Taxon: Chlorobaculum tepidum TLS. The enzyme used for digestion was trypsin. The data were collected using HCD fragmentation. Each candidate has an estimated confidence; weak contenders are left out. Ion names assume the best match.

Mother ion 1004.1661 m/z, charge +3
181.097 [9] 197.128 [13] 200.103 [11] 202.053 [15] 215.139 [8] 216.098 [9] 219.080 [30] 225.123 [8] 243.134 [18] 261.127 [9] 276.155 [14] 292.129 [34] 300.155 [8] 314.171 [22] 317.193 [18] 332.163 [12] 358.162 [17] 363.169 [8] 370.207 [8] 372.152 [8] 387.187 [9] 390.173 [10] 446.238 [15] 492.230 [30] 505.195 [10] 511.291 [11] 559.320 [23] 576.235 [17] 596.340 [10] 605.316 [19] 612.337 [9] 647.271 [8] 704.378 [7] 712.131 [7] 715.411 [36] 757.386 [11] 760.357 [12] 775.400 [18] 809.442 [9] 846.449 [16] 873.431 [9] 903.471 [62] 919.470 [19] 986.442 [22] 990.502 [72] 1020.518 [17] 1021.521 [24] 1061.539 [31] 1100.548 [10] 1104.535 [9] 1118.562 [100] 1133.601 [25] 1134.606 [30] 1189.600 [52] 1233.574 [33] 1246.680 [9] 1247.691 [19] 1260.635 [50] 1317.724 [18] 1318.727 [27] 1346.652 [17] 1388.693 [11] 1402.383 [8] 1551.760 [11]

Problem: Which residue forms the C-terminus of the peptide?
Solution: The residue is arginine (R).

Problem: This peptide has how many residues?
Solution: 30 residues long.

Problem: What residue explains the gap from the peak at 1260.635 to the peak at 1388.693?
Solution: Peak-to-peak difference 128.058; matches glutamine (Q), residue mass 128.059.

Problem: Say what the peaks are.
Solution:
* 317.193 = y(3) +AAR
* 446.238 = y(4) +E
* 559.320 = y(5) +I
* 715.411 = y(7) +GV
* 846.449 = y(8) +M
* 903.471 = y(9) +G
* 1061.539 = y(11) +AS
* 1189.600 = y(13) +AG
* 1260.635 = y(14) +A
* 1388.693 = y(15) +Q
* 1551.760 = y(16) +Y
* 243.134 = b(2) +EI
* 314.171 = b(3) +A
* 612.337 = b(6) +LGQ
* 775.400 = b(7) +Y
* 1118.562 = b(11)
* 1233.574 = b(12) +D
* 1346.652 = b(13) +I
* 225.123 = b(2)-H2O
* 757.386 = b(7)-H2O
* 1100.548 = b(11)-H2O
* 215.139 = a(2)
* 200.103 = internal QA
* 216.098 = internal SQ
* 292.129 = internal QY
* 300.155 = internal ADI
* 363.169 = internal YQA
* 370.207 = internal ALGQ
* 372.152 = internal QGAD

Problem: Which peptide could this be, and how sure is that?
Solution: EIALGQYSQGADIIYQAAGASGMGVIEAAR
Confidence in the match: 99%
Looks chimeric with: AM[+15.9949]LEDIAILTGGTVISEEK/2 at m/z 1003.52, with b(2) 219.080, y(2) 276.155, b(3) 332.163, y(4) 492.230, b(5) 576.235, y(5) 605.316, y(6) 704.378, b(7) 760.357, y(9) 919.470, y(10) 1020.518, y(11) 1133.601, y(13) 1317.724